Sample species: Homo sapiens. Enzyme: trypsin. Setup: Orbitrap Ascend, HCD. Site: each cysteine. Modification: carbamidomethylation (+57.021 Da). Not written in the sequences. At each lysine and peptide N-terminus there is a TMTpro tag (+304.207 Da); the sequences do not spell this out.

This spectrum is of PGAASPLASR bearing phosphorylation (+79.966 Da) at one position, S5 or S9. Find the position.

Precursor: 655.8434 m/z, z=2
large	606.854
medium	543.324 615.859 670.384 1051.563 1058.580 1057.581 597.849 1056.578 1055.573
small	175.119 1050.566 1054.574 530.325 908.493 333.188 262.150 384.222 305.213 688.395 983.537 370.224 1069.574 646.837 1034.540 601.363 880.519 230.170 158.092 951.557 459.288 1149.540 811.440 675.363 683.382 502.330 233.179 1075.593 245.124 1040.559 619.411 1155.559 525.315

y2 at 262.150, y3 at 333.188 and y5 at 543.324 can be matched with the modification on S5, but not with it on S9. Assigned site S5: PGAAS[+79.9663]PLASR.

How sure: 99%
Identified fragments:
m/z 606.854: precursor-98^2
m/z 543.324: y5
m/z 670.384: b5-98
m/z 175.119: y1
m/z 530.325: b3
m/z 333.188: y3
m/z 262.150: y2
m/z 305.213: intact tag
m/z 646.837: precursor-18^2
m/z 601.363: b4
m/z 880.519: b7-98
m/z 158.092: y1-17
m/z 951.557: b8-98
m/z 459.288: b2
m/z 811.440: y9-98
m/z 683.382: y7-98
m/z 502.330: a3
m/z 245.124: y2-17
m/z 525.315: y5-18